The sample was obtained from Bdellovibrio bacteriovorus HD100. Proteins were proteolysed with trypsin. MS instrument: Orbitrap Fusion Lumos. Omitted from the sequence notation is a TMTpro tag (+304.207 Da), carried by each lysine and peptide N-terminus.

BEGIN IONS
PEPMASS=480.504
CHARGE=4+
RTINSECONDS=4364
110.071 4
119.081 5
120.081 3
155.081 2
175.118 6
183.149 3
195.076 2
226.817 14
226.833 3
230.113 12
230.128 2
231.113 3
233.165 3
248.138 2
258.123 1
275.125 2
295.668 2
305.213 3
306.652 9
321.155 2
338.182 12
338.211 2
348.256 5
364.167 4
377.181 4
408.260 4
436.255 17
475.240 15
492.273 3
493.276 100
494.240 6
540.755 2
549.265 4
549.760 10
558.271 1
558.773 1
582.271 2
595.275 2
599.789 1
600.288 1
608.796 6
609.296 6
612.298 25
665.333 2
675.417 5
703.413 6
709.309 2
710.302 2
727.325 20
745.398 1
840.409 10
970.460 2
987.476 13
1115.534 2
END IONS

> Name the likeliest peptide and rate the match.
MGPITQFIDHHYR 99%

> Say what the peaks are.
110.071 imm. H, 120.081 imm. F, 155.081 internal GP, 175.118 y1, 230.113 internal TQ, 275.125 internal HH, 305.213 whole tag, 306.652 y4++, 321.155 y2-NH3, 338.182 y2, 364.167 y5++, 377.181 internal TQF, 408.260 a1, 436.255 b1, 475.240 y3, 493.276 b2, 494.240 y7++, 549.265 y8-H2O++, 549.760 y8-NH3++, 558.271 y8++, 558.773 y8++ isotope, 595.275 y4-NH3, 599.789 y9-H2O++, 600.288 y9-H2O++ isotope, 608.796 y9++, 609.296 y9++ isotope, 612.298 y4, 665.333 y10++, 675.417 a4, 703.413 b4, 709.309 y5-H2O, 710.302 y5-NH3, 727.325 y5, 840.409 y6, 987.476 y7, 1115.534 y8

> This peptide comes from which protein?
Dys protein (dys, Q6MKN9), residues 1 to 13.

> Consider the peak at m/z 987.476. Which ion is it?
At m/z 987.476 the ion is y7, which denotes the last 7 residues (FIDHHYR), charge 1+.